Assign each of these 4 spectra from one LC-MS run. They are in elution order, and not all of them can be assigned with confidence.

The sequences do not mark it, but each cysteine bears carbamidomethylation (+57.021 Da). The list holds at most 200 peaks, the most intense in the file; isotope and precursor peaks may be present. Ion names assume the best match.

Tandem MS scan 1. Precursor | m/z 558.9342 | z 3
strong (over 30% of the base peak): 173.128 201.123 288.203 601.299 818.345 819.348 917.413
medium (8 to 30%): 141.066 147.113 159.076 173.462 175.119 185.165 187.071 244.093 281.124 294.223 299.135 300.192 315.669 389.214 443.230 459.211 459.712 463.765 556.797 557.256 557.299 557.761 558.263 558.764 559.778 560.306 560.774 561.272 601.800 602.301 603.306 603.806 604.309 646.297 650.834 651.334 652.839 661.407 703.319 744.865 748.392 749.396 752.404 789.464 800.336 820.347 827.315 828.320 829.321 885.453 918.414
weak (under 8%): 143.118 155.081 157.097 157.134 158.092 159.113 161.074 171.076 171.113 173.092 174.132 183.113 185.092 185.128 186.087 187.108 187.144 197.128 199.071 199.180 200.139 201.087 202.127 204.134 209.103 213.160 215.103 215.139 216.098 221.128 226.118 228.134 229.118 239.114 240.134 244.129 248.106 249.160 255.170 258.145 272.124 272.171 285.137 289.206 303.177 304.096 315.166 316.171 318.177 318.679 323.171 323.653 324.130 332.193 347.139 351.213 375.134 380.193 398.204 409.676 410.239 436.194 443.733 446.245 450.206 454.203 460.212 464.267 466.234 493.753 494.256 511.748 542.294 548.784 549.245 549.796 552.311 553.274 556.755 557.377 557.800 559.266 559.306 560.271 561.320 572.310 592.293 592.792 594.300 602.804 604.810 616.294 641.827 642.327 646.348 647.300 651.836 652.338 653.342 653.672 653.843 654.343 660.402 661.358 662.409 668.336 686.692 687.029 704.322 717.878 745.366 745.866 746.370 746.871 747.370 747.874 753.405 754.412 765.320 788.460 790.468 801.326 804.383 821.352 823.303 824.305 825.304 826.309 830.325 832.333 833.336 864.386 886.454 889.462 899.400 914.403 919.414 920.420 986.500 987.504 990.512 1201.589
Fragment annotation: y1-NH3 at 158.092, a2 at 159.076, y1 at 175.119, b2 at 187.071, a3 at 216.098, b3 at 244.093, a4 at 347.139, b4 at 375.134, y8 2+ at 443.230, y8 2+ isotope at 443.733, y9 2+ at 493.753, y9 2+ isotope at 494.256, y12-H2O 2+ at 592.293, y12-H2O 2+ isotope at 592.792, y12 2+ at 601.299, y12 2+ isotope at 601.800, y12 2+ 2nd isotope at 602.301, y12 2+ 3rd isotope at 602.804, y13-H2O 2+ at 641.827, y13-H2O 2+ isotope at 642.327, y13 2+ at 650.834, y13 2+ isotope at 651.334, y13 2+ 2nd isotope at 651.836, y13 2+ 3rd isotope at 652.338, y6 at 661.358, y15 2+ at 744.865, y15 2+ isotope at 745.366, y15 2+ 2nd isotope at 745.866, y15 2+ 3rd isotope at 746.370, y7 at 748.392, y7 isotope at 749.396, y8 at 885.453, y8 isotope at 886.454, y9 at 986.500, y9 isotope at 987.504, y12 at 1201.589
Rank 1: ADGMVSGATHSTANTVR
Certainty: 0.99
Mass error: +1.0 ppm
Cleavages seen: 9 of 16

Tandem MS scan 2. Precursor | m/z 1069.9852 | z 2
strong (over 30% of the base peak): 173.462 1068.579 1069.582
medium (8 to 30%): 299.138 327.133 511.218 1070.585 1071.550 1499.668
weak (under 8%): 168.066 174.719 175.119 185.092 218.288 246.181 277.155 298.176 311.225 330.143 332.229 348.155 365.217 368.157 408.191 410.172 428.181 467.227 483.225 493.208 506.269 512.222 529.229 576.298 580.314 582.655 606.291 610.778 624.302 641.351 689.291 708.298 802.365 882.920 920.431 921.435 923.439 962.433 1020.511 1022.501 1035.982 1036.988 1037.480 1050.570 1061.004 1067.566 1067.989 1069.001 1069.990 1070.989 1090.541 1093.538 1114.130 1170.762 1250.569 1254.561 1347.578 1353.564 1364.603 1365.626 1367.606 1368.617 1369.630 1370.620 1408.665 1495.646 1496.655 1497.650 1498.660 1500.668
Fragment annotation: a2 at 299.138, b2 at 327.133, y3 at 332.229, b3-H2O at 410.172, b3 at 428.181, b4-H2O at 511.218, b4-H2O isotope at 512.222, b4 at 529.229, y5 at 576.298, b5-H2O at 624.302, y7-NH3 at 802.365, y8 at 920.431, y8 isotope at 921.435, y10 at 1090.541, y11 at 1250.569, y12-NH3 at 1347.578, y12 at 1364.603, y13 at 1495.646, y13 isotope at 1496.655, y13 2nd isotope at 1497.650, y13 3rd isotope at 1498.660
Rank 1: YYTTIMNCAVTQDEDGKK isolated at M+2
Certainty: 0.99
Cleavages seen: 10 of 17

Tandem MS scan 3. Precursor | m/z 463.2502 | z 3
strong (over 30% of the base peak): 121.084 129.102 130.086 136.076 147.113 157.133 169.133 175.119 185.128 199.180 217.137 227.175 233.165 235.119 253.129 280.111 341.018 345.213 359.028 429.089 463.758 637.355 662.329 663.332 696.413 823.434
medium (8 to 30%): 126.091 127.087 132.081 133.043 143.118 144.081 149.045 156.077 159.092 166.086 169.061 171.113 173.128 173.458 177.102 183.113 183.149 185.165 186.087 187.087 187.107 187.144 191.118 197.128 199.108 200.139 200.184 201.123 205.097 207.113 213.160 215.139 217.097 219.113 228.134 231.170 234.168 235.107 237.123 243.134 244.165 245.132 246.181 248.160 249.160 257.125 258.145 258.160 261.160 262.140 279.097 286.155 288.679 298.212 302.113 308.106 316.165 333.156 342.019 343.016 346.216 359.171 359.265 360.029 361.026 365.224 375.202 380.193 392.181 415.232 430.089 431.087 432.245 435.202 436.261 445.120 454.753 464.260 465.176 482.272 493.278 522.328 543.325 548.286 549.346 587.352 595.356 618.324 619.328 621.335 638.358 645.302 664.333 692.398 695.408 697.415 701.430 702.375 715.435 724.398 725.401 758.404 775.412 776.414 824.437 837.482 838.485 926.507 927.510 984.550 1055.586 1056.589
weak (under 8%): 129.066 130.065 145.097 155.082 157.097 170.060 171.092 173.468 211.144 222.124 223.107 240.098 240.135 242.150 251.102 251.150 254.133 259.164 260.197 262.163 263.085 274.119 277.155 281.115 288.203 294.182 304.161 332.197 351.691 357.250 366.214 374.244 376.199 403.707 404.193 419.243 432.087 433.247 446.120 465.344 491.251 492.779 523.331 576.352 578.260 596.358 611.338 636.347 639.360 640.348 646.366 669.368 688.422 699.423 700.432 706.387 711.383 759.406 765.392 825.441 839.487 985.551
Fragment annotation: y1-H2O at 129.102, y1-NH3 at 130.086, y1 at 147.113, a2 at 177.102, b2-H2O at 187.087, b2 at 205.097, y2 at 248.160, b3 at 333.156, y3 at 345.213, y3 isotope at 346.216, a4 at 376.199, b4 at 404.193, y7 2+ at 419.243, y4-H2O at 464.260, y4 at 482.272, y8 2+ at 492.779, y5 at 595.356, y5 isotope at 596.358, y6-H2O at 706.387, y6 at 724.398, y6 isotope at 725.401, y7 at 837.482, y7 isotope at 838.485, y7 2nd isotope at 839.487, y8 at 984.550, y8 isotope at 985.551, y9 at 1055.586, y9 isotope at 1056.589
Rank 1: FGQAFLELHPTK
Certainty: 0.90
Mass error: -0.6 ppm
Cleavages seen: 10 of 11
Specificity: one end was not made by the enzyme

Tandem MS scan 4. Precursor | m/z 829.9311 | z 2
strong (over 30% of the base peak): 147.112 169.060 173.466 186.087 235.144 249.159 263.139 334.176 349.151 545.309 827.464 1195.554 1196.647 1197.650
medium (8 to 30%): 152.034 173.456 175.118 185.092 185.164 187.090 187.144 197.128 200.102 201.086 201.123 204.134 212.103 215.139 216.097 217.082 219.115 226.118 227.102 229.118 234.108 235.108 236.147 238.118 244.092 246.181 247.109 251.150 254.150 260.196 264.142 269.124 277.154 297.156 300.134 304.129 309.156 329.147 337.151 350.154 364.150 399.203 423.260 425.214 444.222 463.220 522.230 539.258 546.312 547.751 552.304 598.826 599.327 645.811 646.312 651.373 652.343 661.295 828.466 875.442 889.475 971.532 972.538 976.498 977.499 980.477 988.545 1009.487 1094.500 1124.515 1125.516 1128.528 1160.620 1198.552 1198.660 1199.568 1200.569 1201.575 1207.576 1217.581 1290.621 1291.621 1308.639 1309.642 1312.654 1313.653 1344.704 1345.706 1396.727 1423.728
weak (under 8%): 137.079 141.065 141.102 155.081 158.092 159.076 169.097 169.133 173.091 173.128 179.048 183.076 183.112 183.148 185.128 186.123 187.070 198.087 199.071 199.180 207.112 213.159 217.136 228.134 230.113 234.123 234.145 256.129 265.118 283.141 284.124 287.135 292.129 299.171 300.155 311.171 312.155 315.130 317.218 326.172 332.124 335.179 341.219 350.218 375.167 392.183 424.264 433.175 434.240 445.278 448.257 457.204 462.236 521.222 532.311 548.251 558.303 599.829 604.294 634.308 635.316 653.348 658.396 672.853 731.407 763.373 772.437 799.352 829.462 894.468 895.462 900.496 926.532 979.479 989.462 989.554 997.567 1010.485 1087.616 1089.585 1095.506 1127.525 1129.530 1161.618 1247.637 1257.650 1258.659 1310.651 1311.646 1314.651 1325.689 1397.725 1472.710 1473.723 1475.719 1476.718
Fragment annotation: y1 at 147.112, a2 at 235.144, a2 isotope at 236.147, y2 at 246.181, b2 at 263.139, b2 isotope at 264.142, int. PQA at 297.156, b3 at 334.176, b3 isotope at 335.179, int. YAE at 364.150, int. P(ox)WV at 399.203, int. PQAQ at 425.214, b4 at 463.220, int. PQAQN at 539.258, y4 at 545.309, y4 isotope at 546.312, y10 2+ at 598.826, y10 2+ isotope at 599.327, y10 2+ 2nd isotope at 599.829, int. PQAQNI at 652.343, int. PQAQNI isotope at 653.348, y5 at 658.396, y6 at 772.437, y7 at 900.496, y8 at 971.532, y8 isotope at 972.538, y10 at 1196.647, y10 isotope at 1197.650, y10 2nd isotope at 1198.660, y11 at 1325.689, y12 at 1396.727, y12 isotope at 1397.725
Rank 1: VYAEPQAQNIP(ox)WVK
Certainty: 0.35
Also possible: VYAEPQAQNIPW(ox)VK 0.35; other 0.30

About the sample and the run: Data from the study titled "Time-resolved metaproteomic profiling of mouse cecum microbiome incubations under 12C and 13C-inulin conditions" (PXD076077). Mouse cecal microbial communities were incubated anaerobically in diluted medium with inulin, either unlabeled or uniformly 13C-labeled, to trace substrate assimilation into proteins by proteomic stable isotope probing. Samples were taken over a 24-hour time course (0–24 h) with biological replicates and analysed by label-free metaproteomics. Enzyme: trypsin. Acquired on Orbitrap Fusion with HCD.